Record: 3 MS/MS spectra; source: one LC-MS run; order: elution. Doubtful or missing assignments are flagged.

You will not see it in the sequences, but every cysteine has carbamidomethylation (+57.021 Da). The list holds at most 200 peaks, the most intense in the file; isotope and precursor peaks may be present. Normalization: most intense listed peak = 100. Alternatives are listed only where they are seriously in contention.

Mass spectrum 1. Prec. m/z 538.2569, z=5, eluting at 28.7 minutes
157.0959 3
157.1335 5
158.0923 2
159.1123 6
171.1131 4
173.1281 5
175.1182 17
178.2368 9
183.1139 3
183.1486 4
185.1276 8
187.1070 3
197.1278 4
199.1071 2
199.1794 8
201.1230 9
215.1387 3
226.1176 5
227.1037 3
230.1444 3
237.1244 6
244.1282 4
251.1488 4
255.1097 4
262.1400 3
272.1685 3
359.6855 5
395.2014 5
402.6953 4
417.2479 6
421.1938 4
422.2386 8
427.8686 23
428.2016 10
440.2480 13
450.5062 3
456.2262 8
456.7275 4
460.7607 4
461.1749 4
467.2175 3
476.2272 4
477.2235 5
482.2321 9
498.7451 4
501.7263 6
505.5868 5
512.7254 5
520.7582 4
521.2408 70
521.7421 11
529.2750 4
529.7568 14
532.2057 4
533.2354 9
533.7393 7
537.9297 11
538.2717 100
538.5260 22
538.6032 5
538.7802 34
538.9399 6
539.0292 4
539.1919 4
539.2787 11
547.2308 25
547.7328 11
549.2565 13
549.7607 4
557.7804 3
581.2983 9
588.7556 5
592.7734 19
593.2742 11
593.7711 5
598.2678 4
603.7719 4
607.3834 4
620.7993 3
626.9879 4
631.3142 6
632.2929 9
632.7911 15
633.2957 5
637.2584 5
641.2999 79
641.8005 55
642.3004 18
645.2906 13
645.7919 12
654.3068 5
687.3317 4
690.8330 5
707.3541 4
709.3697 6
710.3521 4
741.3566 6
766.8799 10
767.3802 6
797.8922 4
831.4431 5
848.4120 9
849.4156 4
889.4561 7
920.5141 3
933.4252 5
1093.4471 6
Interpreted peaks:
y1+	175.1182
y3++	230.1444
y7++	456.2262
y9++	549.2565
y10++	592.7734
y11++	641.2999
y11+++	427.8686
y12++	690.8330
y13++	741.3566
y14++	797.8922
b7++	402.6953
b8+	933.4252
b8++	467.2175
b9+	1093.4471
b9++	547.2308
b10++	603.7719
y1-NH3+	158.0923
y11-H2O++	632.2929
y11-NH3++	632.7911
b11-H2O++	645.2906
a2+	199.1794
internal TV-CO	173.1281
internal TV-H2O	183.1139
internal VP	197.1278
internal TV	201.1230
internal LT	215.1387
internal LH	251.1488
y11+++ 13C	428.2016
y7++ 13C	456.7275
b9++ 13C	547.7328
y9++ 13C	549.7607
y10++ 13C	593.2742
y10++ 13C2	593.7711
y11-NH3++ 13C	633.2957
y11++ 13C	641.8005
y11++ 13C2	642.3004
b11-H2O++ 13C	645.7919
Top candidate: LLHGHMDECLTVPSGEHGEEQRR 99%
Modified residues: only the fixed ones | Share of listed intensity explained: 42% | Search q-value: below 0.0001 | Organism: Mus musculus

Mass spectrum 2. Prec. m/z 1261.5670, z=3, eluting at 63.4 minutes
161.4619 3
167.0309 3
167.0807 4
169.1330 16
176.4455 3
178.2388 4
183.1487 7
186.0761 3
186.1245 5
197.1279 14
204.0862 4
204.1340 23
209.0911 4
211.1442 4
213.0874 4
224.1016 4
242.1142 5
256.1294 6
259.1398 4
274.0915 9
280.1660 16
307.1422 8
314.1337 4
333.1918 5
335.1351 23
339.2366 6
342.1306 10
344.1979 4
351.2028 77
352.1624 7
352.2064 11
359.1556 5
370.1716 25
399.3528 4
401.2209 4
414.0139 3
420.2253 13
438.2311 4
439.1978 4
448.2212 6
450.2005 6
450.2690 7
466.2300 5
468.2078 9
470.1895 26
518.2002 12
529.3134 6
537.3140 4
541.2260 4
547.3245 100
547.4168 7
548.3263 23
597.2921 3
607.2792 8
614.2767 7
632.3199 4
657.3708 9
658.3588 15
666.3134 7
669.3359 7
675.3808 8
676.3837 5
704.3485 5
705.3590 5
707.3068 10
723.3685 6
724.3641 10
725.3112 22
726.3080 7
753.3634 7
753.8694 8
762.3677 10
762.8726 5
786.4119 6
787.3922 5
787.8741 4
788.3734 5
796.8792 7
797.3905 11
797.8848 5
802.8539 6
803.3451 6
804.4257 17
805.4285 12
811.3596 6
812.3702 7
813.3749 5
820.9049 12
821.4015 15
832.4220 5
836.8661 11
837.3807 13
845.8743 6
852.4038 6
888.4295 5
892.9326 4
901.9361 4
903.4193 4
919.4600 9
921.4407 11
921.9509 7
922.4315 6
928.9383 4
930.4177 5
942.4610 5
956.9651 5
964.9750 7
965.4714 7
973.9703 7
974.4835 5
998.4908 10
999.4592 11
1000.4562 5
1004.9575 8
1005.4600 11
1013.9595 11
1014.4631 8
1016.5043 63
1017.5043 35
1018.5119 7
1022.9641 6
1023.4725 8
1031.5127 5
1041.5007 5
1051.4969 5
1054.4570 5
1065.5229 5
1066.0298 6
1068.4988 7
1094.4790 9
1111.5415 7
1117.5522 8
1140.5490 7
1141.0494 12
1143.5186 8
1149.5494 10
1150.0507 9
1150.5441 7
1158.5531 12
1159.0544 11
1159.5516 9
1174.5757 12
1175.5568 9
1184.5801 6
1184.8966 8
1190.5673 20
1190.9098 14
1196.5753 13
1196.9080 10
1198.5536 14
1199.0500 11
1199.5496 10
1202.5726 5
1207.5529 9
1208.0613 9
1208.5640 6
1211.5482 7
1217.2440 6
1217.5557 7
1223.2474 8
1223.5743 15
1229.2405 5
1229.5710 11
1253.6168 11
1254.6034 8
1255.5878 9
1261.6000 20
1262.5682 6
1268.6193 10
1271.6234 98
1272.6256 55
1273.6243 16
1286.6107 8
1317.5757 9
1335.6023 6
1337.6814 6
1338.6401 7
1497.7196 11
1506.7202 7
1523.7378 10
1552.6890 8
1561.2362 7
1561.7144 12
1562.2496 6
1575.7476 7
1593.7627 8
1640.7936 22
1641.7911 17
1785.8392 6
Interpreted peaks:
y2+	204.1340
y3+	351.2028
y4+	450.2690
y5+	547.3245
y6+	675.3808
y7+	804.4257
y8+	919.4600
y9+	1016.5043
y10+	1117.5522
y11+	1174.5757
y12+	1271.6234
y16+	1640.7936
y16++	820.9049
y18++	892.9326
y33+++	1199.5496
b14++	811.3596
y2-H2O+	186.1245
y3-H2O+	333.1918
y6-NH3+	658.3588
y7-H2O+	786.4119
y7-NH3+	787.3922
y9-H2O+	998.4908
y12-H2O+	1253.6168
y12-NH3+	1254.6034
b5-H3PO4+	466.2300
b7-H3PO4+	723.3685
b8-H3PO4+	852.4038
b14-H3PO4+	1523.7378
b14-H3PO4++	762.3677
b14-NH3++	802.8539
b15-H3PO4++	845.8743
b19-H3PO4++	1022.9641
b22-H3PO4++	1143.5186
b23-H3PO4++	1207.5529
internal PV-CO	169.1330
internal PL-CO	183.1487
internal PV	197.1279
internal PL	211.1442
internal PD	213.0874
internal GSP-H2O	224.1016
internal GSP	242.1142
internal PGT	256.1294
internal TPD	314.1337
internal PLK	339.2366
internal PDE	342.1306
internal PVF	344.1979
internal PGSQ	370.1716
internal PVFG	401.2209
internal PGTPD	468.2078
internal PDEQ	470.1895
internal PDEQPV	666.3134
y3+ 13C	352.2064
y5+ 13C	548.3263
y6+ 13C	676.3837
b14-H3PO4++ 13C	762.8726
y7+ 13C	805.4285
y16++ 13C	821.4015
y9+ 13C	1017.5043
y9+ 13C2	1018.5119
b19-H3PO4++ 13C	1023.4725
b23-H3PO4++ 13C	1208.0613
b23-H3PO4++ 13C2	1208.5640
y12+ 13C	1272.6256
y12+ 13C2	1273.6243
y16+ 13C	1641.7911
Top candidate: EGS[Phospho]PLKEESLAREDS[Phospho]PLGSPGSQPGTPDEQPVFGK 75%; or EGS[Phospho]PLKEESLAREDSPLGS[Phospho]PGSQPGTPDEQPVFGK 15%; or EGSPLKEES[Phospho]LAREDS[Phospho]PLGSPGSQPGTPDEQPVFGK 5%
Organism: Mus musculus

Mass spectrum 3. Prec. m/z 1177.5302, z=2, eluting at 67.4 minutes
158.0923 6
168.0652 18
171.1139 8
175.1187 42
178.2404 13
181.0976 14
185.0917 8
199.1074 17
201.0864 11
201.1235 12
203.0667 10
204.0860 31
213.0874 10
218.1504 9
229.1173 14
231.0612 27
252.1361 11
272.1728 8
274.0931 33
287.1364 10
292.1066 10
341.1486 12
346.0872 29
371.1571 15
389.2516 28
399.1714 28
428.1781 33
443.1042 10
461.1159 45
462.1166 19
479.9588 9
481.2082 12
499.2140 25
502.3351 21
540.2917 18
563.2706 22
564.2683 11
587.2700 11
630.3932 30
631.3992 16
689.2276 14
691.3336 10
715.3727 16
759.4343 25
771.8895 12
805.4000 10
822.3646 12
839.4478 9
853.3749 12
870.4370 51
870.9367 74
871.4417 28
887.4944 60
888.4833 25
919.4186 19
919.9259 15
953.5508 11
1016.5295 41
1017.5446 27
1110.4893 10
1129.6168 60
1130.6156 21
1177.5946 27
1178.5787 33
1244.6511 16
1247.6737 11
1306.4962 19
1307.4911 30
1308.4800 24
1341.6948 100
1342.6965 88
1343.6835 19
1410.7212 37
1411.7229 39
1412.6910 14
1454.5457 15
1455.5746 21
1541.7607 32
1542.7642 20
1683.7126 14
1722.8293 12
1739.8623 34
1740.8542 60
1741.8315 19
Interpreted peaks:
y1+	175.1187
y3+	389.2516
y4+	502.3351
y5+	630.3932
y6+	759.4343
y7+	887.4944
y8+	1016.5295
y9+	1129.6168
y10+	1244.6511
y11+	1341.6948
y15++	919.4186
y1-NH3+	158.0923
y12-H3PO4+	1410.7212
y13-H3PO4+	1541.7607
y15-H3PO4+	1739.8623
y15-H3PO4++	870.4370
b2-H2O+	213.0874
b4-H2O+	371.1571
b5-H2O+	428.1781
b6-H2O+	499.2140
internal PT-CO	171.1139
internal PT-H2O	181.0976
internal PT	199.1074
internal DL-CO	201.1235
internal DL	229.1173
internal TGGA	287.1364
y5+ 13C	631.3992
y15-H3PO4++ 13C	870.9367
y15-H3PO4++ 13C2	871.4417
y15++ 13C	919.9259
y9+ 13C	1130.6156
y11+ 13C	1342.6965
y12-H3PO4+ 13C	1411.7229
y13-H3PO4+ 13C	1542.7642
y15-H3PO4+ 13C	1740.8542
Top candidate: ETTGGAPTMS[Phospho]PDLEQEQLTIR 99%
Modified residues: phosphorylation on S10 | Share of listed intensity explained: 57% | Organism: Mus musculus

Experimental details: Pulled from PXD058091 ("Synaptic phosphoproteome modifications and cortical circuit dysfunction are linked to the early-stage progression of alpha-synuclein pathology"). organism=Mus musculus. Protein digestion was performed with trypsin. The peptide ions were fragmented by HCD; the mass spectrometer was Orbitrap Fusion Lumos.